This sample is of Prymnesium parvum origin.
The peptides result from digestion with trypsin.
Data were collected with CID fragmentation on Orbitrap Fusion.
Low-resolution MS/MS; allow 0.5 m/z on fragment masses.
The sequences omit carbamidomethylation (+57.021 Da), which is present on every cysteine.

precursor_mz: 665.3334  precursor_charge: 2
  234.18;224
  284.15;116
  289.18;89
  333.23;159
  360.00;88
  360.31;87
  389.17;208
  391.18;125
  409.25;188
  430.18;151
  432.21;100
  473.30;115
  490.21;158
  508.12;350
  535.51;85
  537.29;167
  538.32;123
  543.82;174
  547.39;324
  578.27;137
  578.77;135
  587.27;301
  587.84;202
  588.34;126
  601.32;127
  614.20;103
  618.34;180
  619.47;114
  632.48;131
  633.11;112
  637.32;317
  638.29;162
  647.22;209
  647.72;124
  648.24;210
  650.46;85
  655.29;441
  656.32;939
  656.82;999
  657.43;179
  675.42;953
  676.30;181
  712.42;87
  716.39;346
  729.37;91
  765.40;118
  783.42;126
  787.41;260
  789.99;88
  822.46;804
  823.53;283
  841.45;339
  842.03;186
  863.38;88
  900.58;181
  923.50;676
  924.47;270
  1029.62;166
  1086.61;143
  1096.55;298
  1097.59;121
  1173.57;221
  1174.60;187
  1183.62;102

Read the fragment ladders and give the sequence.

The 2+ precursor at m/z 665.3334 corresponds to a neutral mass of 1328.652 Da.

For the y series, read from the C-terminus and start from water plus a proton (19.018):
y2 234.18: +215.16 = a gap that could be K/Q + S, or N + T
y3 333.23: +99.05 = V
y4 432.21: +98.98 = V
y5 547.39: +115.18 = D
y6 618.34: +70.95 = A
y7 675.42: +57.08 = G
y8 822.46: +147.04 = F
y9 923.50: +101.04 = T
y10 1086.61: +163.11 = Y
y11 1173.57: +86.96 = S
From the final y ion to the whole peptide (MH+): 156.09 = a gap that could be R, or G + V

b fragments, read from the N-terminus, starting with one proton (1.007):
b 508.12: +507.11 = a stretch of undetermined residues
b 655.29: +147.17 = F
b 712.42: +57.13 = G
b 783.42: +71.00 = A
b 1096.55: +313.13 = a stretch of undetermined residues
b 1183.62: +87.07 = S
MH+ - H2O - last b ion: 128.03 = K/Q

Together the steps give {156.09}SYTFGADVVS(K/Q), with each open stretch written as its mass.

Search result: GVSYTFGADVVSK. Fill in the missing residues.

GV accounts for the 156.09 gap (calc. 156.090).
The whole peptide comes to 1328.661 Da, against 1328.652 measured.

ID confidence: 99%
Ion assignments: 234.18 y2 | 333.23 y3 | 432.21 y4 | 547.39 y5 | 618.34 y6 | 675.42 y7 | 822.46 y8 | 923.50 y9 | 1086.61 y10 | 543.82 y10++ | 1173.57 y11 | 587.27 y11++ | 508.12 b5 | 655.29 b6 | 712.42 b7 | 783.42 b8 | 1096.55 b11 | 1183.62 b12 | 601.32 y6-NH3 | 389.17 b4-H2O | 490.21 b5-H2O | 765.40 b8-H2O | 637.32 b6-H2O or y12++ | 656.82 prec-H2O++ | 676.30 y7 isotope | 823.53 y8 isotope | 924.47 y9 isotope | 1097.59 b11 isotope | 1174.60 y11 isotope